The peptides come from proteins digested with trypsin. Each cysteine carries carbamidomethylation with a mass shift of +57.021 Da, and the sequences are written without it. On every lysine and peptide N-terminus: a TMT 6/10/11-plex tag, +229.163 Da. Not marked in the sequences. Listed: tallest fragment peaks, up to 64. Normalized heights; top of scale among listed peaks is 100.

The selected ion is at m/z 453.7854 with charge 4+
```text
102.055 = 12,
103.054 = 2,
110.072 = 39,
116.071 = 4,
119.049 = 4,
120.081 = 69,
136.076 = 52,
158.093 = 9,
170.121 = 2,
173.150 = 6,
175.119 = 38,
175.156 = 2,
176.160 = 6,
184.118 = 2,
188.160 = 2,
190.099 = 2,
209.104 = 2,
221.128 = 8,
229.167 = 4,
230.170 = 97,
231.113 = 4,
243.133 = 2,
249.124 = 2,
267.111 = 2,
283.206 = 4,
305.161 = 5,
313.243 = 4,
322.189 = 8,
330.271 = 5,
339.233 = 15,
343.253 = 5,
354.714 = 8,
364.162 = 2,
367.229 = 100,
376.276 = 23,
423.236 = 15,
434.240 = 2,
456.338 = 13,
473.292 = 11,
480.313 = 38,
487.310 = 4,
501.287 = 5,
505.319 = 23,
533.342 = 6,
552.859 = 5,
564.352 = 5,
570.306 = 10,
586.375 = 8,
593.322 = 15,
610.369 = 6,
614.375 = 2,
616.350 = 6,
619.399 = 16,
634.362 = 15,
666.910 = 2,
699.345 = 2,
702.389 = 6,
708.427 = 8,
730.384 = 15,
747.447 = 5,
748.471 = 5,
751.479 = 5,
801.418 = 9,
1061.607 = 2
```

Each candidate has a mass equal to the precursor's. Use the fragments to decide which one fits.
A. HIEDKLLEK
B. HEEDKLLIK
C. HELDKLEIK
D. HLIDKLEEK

D - HLIDKLEEK. The counts of b and y ions that match are 6 for A, 3 for B, 3 for C and 13 for D.

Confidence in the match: high, 99%
What each peak is:
* 102.06 = immonium E
* 110.07 = immonium H
* 184.12 = b1++
* 230.17 = intact tag
* 339.23 = a1+
* 354.71 = b4++
* 367.23 = b1+
* 376.28 = y1+
* 480.31 = b2+
* 487.31 = y2-H2O+
* 505.32 = y2+
* 533.34 = b5++
* 552.86 = y5++
* 586.38 = int(IDK)
* 610.37 = y6++
* 616.35 = y3-H2O+
* 634.36 = y3+
* 666.91 = y7++
* 708.43 = b4+
* 747.45 = y4+